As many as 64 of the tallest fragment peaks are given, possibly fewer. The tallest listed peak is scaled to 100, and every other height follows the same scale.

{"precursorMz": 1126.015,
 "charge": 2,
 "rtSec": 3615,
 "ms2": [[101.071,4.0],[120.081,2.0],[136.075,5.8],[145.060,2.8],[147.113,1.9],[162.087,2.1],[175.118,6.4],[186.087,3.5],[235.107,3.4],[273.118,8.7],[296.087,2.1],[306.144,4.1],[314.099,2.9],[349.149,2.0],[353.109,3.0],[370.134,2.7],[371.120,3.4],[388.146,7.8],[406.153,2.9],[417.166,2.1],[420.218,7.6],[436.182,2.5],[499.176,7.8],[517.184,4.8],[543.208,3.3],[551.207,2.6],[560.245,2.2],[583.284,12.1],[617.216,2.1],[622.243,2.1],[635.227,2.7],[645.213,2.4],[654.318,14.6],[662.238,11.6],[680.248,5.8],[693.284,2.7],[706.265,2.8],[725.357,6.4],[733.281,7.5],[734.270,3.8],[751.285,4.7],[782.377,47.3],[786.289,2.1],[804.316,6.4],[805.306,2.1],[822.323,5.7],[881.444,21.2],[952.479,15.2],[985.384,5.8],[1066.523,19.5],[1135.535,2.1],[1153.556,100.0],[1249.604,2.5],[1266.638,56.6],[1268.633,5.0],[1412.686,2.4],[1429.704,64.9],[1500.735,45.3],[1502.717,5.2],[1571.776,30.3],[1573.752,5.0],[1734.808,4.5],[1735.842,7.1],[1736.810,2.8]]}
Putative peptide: EDSGQYAAYISNAVGAAYSSAR (0.99)
Formula: C96H143N27O36; Explained intensity: 88%; Source protein: Obscurin (Obscn, A2AAJ9); Taxon: Mus musculus; Neutral mass: 2250.015 Da
Explained peaks:
ion	m/z
immonium Q	101.071
immonium Y	136.075
int(SG)	145.060
y(1)	175.118
int(GQ)	186.087
int(YA)	235.107
int(SGQ)	273.118
int(YAA)	306.144
b(3)-18	314.099
int(GQY)	349.149
b(4)-18	371.120
int(DSGQ)	388.146
y(4)	420.218
int(SGQY)	436.182
b(5)-18	499.176
b(5)	517.184
y(5)	583.284
y(6)	654.318
b(6)-18	662.238
b(6)	680.248
y(7)	725.357
b(7)-18	733.281
b(7)	751.285
y(8)	782.377
b(8)-18	804.316
b(8)	822.323
y(9)	881.444
y(10)	952.479
b(9)	985.384
y(11)	1066.523
y(12)-18	1135.535
y(12)	1153.556
y(13)-17	1249.604
y(13)	1266.638
y(14)-17	1412.686
y(14)	1429.704
y(15)	1500.735
y(16)	1571.776

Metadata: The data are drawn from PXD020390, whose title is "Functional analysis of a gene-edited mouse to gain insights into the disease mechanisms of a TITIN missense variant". Source species: Mus musculus. Proteins were proteolysed with trypsin. Spectra were acquired on Q Exactive.